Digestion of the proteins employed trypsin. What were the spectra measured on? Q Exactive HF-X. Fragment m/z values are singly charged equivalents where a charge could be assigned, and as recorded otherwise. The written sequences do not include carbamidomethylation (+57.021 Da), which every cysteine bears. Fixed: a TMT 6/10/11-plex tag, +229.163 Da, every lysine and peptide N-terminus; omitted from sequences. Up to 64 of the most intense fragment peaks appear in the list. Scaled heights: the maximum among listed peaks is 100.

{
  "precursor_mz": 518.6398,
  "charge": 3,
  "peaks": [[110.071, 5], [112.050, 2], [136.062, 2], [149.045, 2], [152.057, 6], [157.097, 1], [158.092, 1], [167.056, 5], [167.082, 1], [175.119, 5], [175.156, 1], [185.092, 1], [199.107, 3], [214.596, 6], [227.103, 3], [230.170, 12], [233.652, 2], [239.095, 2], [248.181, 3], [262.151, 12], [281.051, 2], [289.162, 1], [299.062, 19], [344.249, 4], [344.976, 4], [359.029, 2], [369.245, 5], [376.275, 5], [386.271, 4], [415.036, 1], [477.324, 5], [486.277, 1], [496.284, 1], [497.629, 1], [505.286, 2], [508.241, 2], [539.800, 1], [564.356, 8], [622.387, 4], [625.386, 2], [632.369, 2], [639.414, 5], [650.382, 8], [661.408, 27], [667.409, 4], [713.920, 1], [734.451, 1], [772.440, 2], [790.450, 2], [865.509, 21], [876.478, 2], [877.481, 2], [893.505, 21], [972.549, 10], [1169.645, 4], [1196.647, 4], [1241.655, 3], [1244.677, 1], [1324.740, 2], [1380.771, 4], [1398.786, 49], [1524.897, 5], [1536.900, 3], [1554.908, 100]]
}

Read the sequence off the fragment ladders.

The precursor appears at m/z 518.6398 with charge 3+; its neutral mass is 1552.898 Da.

y ions read from the C-terminal end; the starting point is water plus a proton (19.018):
y1 376.275: +357.257 = K(+229.16)
y2 477.324: +101.049 = T
y3 564.356: +87.032 = S
y4 661.408: +97.052 = P
y5 790.450: +129.042 = E
The whole peptide (MH+) lies 763.45 above the last y ion, matching an open gap

For the b series, read from the N-terminus and start from a proton (1.007):
b1 386.271: +385.264 = R with the terminal +229.16
b ion 667.409: +281.138 = an open gap
b ion 893.505: +226.096 = a gap consistent with E + P

Between the cleavages of b 667.409 and y 790.450, by the precursor mass: 97.05 = P

Partial sequence: R[281.138 Da]PEPSTK.

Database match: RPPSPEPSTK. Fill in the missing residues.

Gap 281.138 -> PPS (281.138)
Whole peptide: calculated 1552.898 Da, measured 1552.898.

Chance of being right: 0.99
Peak labels:
* 661.408 = y4
* 865.509 = a6
* 893.505 = b6
* 230.170 = tag ion
* 972.549 = b7-H2O
* 650.382 = b4-NH3
* 564.356 = y3
* 376.275 = y1
* 639.414 = a4
* 477.324 = y2
* 667.409 = b4
* 386.271 = b1
* 508.241 = int. PPSPE
* 772.440 = y5-H2O
* 877.481 = b6-NH3 iso1
* 876.478 = b6-NH3
* 790.450 = y5
* 233.652 = b2-NH3(2+)